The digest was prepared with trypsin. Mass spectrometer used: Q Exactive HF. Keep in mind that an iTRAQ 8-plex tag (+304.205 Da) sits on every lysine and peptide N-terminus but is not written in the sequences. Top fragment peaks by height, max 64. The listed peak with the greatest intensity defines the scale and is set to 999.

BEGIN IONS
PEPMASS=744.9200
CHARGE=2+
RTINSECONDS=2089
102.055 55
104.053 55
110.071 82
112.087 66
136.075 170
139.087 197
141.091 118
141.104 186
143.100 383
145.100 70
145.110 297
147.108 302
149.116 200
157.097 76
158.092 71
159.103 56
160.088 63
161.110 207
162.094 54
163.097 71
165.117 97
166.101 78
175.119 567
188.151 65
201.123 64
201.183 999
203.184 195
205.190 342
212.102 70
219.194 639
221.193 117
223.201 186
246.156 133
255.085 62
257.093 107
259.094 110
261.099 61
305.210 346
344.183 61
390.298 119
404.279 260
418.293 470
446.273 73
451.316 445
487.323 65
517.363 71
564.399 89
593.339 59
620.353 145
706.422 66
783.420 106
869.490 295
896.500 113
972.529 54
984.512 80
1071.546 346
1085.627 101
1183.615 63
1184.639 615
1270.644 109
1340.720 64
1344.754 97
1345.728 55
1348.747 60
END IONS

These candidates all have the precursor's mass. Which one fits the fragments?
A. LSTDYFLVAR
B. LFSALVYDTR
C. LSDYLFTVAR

Which one? C, LSDYLFTVAR. The number of matched b and y ions is 5 for A, 3 for B and 12 for C.

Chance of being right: 0.99
Ions assigned: imm. R-NH3 112.087, imm. Y 136.075, y1-NH3 158.092, y1 175.119, y2 246.156, intact tag 305.210, a1 390.298, b1 418.293, y4 446.273, b2-H2O 487.323, y5 593.339, b3 620.353, y6 706.422, b4 783.420, y7 869.490, b5 896.500, y8 984.512, y9 1071.546